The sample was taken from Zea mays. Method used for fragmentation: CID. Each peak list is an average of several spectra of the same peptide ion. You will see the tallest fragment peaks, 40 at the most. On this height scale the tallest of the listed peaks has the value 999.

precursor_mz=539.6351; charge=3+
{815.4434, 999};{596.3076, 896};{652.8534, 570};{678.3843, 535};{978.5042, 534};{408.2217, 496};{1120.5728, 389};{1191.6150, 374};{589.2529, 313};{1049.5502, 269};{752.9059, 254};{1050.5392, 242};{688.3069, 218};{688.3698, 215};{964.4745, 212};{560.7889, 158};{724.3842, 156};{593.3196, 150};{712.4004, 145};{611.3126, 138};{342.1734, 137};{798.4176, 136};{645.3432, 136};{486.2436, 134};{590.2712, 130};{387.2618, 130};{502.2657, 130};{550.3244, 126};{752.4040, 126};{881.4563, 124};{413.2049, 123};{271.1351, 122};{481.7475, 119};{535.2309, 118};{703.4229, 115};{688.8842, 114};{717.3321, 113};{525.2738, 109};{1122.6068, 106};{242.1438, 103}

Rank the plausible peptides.
IGAAIAAAYHQYVLR
Match confidence: very strong
Next best: none found

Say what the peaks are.
b3 at 242.1438, y3 at 387.2618, y6^2 at 408.2217, y8^2 at 525.2738, y4 at 550.3244, y9^2 at 560.7889, y10^2 at 596.3076, y11^2 at 652.8534, y5 at 678.3843, y12^2 at 688.3698, y14^2 at 752.4040, y6-NH3 at 798.4176, y6 at 815.4434, y7 at 978.5042, y8 at 1049.5502, b11-NH3 at 1050.5392, y9 at 1120.5728, y10 at 1191.6150

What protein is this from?
Aquaporin PIP2-3 (PIP2-3, Q9ATM7), residues 262 to 276; it is shared, with other genes numbering 2.